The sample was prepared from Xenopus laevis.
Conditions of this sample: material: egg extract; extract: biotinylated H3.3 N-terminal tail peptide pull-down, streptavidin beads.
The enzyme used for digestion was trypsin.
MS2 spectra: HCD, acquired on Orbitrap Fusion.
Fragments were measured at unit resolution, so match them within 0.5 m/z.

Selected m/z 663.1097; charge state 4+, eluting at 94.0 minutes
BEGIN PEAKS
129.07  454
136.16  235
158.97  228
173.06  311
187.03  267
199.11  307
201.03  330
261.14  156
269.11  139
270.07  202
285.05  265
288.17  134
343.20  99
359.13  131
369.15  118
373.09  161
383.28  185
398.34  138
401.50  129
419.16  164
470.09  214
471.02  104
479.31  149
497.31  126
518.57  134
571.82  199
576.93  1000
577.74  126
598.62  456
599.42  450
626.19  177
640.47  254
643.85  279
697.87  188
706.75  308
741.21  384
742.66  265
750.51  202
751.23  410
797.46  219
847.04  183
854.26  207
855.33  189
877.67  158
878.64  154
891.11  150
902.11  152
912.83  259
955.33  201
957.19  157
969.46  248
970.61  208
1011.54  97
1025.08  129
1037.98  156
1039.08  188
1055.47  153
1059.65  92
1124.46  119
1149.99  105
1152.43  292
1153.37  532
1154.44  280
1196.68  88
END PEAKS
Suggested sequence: WTLPSGVESVLLSKPPSNIFQGHR (confidence 90%)
Modifications: none | Elemental formula: C121H189N33O34 | Calculated mass: 2648.4075 Da | Matched intensity: 31% | Bond coverage: 9 of 23 | Measured neutral mass: 2648.410 Da | Order not fixed by the main ion series: W1-T2, P4-V7, E8-S9, L11-K14, P16-F20, G22-R24
Interpreted peaks: y3 369.15; y4 497.31; y9 1055.47; y10 1152.43; y10^2+ 576.93; y14^2+ 797.46; y15^2+ 847.04; y17^2+ 955.33; y21^3+ 750.51; b2 288.17; b3^2+ 201.03; b9 957.19; y5-H2O 626.19; y7-NH3 854.26; b2-H2O 270.07; a3 373.09; b7 or y13^2+ 741.21; imm. W 158.97